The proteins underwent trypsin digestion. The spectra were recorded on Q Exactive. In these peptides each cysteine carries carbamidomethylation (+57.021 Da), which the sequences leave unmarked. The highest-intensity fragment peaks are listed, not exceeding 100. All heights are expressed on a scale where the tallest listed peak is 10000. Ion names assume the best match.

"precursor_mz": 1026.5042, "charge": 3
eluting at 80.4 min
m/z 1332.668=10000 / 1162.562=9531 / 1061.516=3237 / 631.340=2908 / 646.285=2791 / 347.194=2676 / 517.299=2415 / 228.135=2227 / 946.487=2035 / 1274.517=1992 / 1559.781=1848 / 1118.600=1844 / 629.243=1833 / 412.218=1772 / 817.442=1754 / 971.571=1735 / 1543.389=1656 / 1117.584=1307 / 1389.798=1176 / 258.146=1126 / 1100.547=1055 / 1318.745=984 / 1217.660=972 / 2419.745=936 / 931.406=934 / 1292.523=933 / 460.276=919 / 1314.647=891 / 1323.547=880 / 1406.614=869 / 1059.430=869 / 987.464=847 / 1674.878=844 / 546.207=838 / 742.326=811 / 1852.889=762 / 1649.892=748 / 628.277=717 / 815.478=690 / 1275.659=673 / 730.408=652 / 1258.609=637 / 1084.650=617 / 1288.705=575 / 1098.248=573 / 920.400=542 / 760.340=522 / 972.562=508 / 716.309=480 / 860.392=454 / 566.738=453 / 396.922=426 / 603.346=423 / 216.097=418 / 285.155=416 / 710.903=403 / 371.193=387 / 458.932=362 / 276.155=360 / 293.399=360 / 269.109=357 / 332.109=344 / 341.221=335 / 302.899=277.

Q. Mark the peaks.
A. 276.155 (y2+), 347.194 (y3+), 460.276 (y4+), 517.299 (y5+), 631.340 (y6+), 730.408 (y7+), 817.442 (y8+), 946.487 (y9+), 1061.516 (y10+), 1162.562 (y11+), 1275.659 (y12+), 1332.668 (y13+), 1559.781 (y15+), 216.097 (b3+), 412.218 (b5+), 646.285 (b7+), 931.406 (b10+), 1292.523 (b13+), 258.146 (y2-H2O+), 1258.609 (y12-NH3+), 1314.647 (y13-H2O+), 628.277 (b7-H2O+), 1274.517 (b13-H2O+), 228.135 (int. LN), 285.155 (int. NLG), 332.109 (int. DES), 341.221 (int. ILN), 371.193 (int. GLAE), 546.207 (int. PGMME)

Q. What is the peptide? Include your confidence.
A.
1. SGAPVSM(ox)PGMMETILNLGLTDESVNGLAEK, 0.99

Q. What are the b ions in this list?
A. b3, b5, b7, b10 and b13.

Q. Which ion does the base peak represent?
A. m/z 1332.668 is y13+: the last 13 residues (GLTDESVNGLAEK), charge 1+.

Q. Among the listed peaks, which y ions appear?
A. y2, y3, y4, y5, y6, y7, y8, y9, y10, y11, y12, y13 and y15.